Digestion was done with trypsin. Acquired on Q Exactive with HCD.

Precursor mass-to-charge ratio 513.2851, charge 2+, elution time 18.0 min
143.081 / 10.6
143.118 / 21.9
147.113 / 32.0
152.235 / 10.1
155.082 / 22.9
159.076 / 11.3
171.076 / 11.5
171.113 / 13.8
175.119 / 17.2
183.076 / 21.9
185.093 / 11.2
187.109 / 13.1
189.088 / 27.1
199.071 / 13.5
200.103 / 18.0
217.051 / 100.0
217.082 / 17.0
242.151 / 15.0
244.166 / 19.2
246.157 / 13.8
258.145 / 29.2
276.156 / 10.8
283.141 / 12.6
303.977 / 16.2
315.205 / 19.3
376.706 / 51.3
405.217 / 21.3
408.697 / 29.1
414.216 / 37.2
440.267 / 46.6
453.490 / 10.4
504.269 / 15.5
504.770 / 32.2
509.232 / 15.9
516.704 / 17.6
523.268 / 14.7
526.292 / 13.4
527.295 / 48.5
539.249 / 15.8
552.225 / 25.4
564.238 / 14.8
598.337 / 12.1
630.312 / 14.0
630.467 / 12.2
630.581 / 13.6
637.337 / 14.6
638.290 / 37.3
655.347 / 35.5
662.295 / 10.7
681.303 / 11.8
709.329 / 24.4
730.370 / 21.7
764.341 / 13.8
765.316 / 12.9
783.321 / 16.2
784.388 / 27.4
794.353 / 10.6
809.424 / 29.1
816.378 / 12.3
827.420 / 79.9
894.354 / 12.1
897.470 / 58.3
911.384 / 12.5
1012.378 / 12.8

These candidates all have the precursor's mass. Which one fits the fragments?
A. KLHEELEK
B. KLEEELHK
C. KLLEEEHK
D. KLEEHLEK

Candidate D, KLEEHLEK. How many b and y ions match? 5 for A, 5 for B, 3 for C and 7 for D.

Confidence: near certain
What each peak is:
m/z 147.113: y(1)
m/z 276.156: y(2)
m/z 526.292: y(4)
m/z 655.347: y(5)
m/z 784.388: y(6)
m/z 897.470: y(7)
m/z 637.337: b(5)
m/z 258.145: y(2)-H2O
m/z 504.770: p-NH3++